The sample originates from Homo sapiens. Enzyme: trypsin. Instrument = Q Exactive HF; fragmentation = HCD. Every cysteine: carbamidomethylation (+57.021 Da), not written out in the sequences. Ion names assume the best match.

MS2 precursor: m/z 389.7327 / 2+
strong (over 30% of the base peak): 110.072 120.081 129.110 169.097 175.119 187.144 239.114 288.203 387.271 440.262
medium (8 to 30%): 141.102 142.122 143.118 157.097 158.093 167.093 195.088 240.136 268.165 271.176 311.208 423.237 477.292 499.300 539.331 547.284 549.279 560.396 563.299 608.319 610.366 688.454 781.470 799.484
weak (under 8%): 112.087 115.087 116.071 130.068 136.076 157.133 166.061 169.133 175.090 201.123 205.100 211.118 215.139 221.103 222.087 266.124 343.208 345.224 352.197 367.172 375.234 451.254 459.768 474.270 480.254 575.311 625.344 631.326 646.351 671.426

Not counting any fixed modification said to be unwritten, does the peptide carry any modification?
No, none to report.

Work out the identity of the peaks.
112.087,immonium R-NH3
141.102,a2+
158.093,y1-NH3+
169.097,b2+
175.119,y1+
240.136,b3+
268.165,int(PAV)
343.208,y3+
423.237,y4-NH3+
440.262,y4+
539.331,y5+
610.366,y6+

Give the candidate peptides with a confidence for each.
APAVPPAR
Estimated probability: 0.98
Not ruled out: none in contention

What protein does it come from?
Dynamin-1 (DNM1, Q05193), residues 785 to 792.

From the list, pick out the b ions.
b2 and b3.

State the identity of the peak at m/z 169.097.
You are looking at b2+ at m/z 169.097, which corresponds to the first 2 residues (AP), charge 1+.